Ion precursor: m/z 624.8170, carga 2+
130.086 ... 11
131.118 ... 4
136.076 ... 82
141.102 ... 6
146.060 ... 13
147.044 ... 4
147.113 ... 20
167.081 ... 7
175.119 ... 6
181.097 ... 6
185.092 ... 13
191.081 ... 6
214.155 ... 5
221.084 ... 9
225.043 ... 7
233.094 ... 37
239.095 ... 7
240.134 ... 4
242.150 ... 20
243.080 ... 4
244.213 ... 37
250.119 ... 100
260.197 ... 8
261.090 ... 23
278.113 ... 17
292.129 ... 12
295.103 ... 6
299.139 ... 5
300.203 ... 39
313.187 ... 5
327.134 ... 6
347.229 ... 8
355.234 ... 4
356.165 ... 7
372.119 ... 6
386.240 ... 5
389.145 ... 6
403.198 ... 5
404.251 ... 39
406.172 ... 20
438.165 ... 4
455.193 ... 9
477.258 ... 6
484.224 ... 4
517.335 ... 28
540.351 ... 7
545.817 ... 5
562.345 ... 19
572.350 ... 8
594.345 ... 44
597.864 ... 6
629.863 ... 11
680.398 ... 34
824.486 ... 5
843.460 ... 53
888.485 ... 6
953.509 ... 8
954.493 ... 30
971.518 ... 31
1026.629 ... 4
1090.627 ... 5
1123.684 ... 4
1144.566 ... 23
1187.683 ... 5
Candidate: NYQYYLGSIK
Posterior probability: 0.70
Alternative assignments: NYQYYIGSIK (0.30)
Measured neutral mass: 1247.619 Da
Annotation, taking the likeliest candidate: 130.086 (y1-NH3), 136.076 (Y immonium), 147.113 (y1), 250.119 (a2), 260.197 (y2), 261.090 (b2-NH3), 278.113 (b2), 292.129 (int. YQ), 299.139 (int. YY-CO), 327.134 (int. YY), 347.229 (y3), 386.240 (y4-H2O), 389.145 (b3-NH3), 404.251 (y4), 406.172 (b3), 455.193 (int. YQY), 477.258 (y8-H2O++), 517.335 (y5), 680.398 (y6), 843.460 (y7), 953.509 (y8-H2O), 954.493 (y8-NH3), 971.518 (y8)

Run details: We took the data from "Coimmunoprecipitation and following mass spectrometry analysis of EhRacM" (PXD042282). This one is from Entamoeba histolytica HM-1:IMSS. Sample details: strain: HM-1:IMSS; material: trophozoites; genotype: empty vector (pEhEx-HA mock); treatment: DSP crosslinking; medium: BIS medium; extract: anti-HA co-immunoprecipitation eluate. The protease here was trypsin. MS used: Orbitrap Fusion Lumos.